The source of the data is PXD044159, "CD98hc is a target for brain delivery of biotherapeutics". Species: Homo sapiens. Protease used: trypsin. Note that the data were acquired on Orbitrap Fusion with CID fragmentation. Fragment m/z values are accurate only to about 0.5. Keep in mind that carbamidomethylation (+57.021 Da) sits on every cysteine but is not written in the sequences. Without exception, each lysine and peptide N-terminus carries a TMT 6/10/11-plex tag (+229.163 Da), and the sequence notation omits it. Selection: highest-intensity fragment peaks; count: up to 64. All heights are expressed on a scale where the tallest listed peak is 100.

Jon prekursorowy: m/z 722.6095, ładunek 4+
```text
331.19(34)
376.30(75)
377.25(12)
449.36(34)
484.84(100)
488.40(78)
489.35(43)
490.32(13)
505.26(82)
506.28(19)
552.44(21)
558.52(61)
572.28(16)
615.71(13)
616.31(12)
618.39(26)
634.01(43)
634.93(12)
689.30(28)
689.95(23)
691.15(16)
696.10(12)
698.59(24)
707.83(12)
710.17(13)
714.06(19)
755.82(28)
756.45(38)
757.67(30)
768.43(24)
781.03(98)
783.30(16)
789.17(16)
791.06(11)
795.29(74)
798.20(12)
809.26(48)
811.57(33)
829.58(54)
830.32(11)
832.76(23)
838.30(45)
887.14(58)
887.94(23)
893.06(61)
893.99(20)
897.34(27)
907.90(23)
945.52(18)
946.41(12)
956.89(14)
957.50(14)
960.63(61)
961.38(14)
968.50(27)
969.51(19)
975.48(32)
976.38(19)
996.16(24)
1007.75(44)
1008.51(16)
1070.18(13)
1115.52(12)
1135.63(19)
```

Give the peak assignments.
331.19 b1, 376.30 y1, 377.25 y1 M+1, 488.40 y6^2, 505.26 y2, 506.28 y2 M+1, 552.44 y7^2, 572.28 b4, 615.71 b10^2, 618.39 y3, 634.01 y8^2, 689.30 b11^2, 755.82 y10^2, 768.43 b6, 811.57 b13^2, 829.58 y11^2, 887.14 y12^2, 893.06 b14^2, 897.34 b7, 956.89 b15^2, 960.63 y13^2, 968.50 b8, 969.51 b8 M+1, 975.48 y6, 976.38 y6 M+1, 996.16 y14^2, 1070.18 b17^2, 1115.52 b9, 1135.63 b18^2

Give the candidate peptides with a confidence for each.
1. TPSGPVEAFDFDEYQPEMLEK 99%

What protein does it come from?
Collagen alpha-3(VI) chain (COL6A3, P12111), residues 1893 to 1913.

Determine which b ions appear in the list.
b1, b4, b6, b7, b8, b9, b10, b11, b13, b14, b15, b17 and b18.

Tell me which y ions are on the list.
y1, y2, y3, y6, y7, y8, y10, y11, y12, y13 and y14.